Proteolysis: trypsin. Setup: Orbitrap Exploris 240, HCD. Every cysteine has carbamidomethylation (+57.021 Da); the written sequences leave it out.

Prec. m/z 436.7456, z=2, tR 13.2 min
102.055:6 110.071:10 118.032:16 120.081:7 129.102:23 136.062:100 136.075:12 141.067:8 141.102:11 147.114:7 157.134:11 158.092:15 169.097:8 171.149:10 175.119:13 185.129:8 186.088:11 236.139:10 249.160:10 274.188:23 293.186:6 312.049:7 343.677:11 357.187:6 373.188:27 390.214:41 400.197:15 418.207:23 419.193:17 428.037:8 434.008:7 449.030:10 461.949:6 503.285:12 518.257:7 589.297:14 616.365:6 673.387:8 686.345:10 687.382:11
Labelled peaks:
ion	m/z
y1-H2O	129.102
y1	147.114
a2	158.092
b2	186.088
y4	503.285
y5	616.365
Possible identities:
- NAAILQDK | probable
PTMs: none; Calculated monoisotopic mass: 871.4763 Da; Intensity explained: 13%; Bonds covered: 4 of 7; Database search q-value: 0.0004; Observed mass: 871.477 Da; Order not shown by the fragments: N1-A2, L5-D7